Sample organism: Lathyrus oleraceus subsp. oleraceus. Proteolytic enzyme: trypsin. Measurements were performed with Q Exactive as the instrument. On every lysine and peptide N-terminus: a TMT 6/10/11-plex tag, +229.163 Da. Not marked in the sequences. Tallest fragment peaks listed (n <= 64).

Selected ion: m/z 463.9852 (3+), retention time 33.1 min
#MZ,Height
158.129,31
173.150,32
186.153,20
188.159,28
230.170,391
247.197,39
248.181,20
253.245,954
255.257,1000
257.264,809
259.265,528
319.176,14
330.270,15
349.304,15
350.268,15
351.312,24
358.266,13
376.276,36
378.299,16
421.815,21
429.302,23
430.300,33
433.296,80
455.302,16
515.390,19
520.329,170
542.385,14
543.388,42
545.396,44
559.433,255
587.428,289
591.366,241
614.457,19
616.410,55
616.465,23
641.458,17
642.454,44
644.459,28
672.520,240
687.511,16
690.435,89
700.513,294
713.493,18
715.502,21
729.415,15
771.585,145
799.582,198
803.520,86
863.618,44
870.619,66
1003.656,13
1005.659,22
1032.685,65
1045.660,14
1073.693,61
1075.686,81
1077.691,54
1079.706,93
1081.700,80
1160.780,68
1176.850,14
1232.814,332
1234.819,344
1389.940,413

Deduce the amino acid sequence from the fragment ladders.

From precursor m/z 463.9852 and charge 3+, the neutral mass comes to 1388.934 Da.

y series, C-terminal residue first, counted from water plus a proton (19.018):
y1 376.276: +357.258 = K(+229.16)
y2 433.296: +57.020 = G
y3 520.329: +87.033 = S
y4 591.366: +71.037 = A
y5 690.435: +99.069 = V
y6 803.520: +113.085 = L/I
What remains between the final y ion and the whole peptide (MH+)? 586.42 = K(+229.16) with the terminal +229.16

The b-ion series, read from the N-terminus, with a start of 1.007 (one proton):
b1 587.428: +586.421 = K(+229.16) with the terminal +229.16
b2 700.513: +113.085 = L/I
b3 799.582: +99.069 = V
b4 870.619: +71.037 = A
From: last b ion; to: whole peptide (MH+ - H2O); difference: 501.31 = a stretch that the mass alone does not identify

Spectrum assigned to KLVASGK (calc. 1388.932 Da). The steps do not tell L from I, so the letters chosen there are not shown by the ladders.

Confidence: 0.99
Ion assignments:
  376.276 y1
  433.296 y2
  520.329 y3
  591.366 y4
  690.435 y5
  803.520 y6
  587.428 b1
  700.513 b2
  799.582 b3
  870.619 b4
  358.266 y1-H2O
  559.433 a1
  672.520 a2
  771.585 a3
  1389.940 precursor
  230.170 tag ion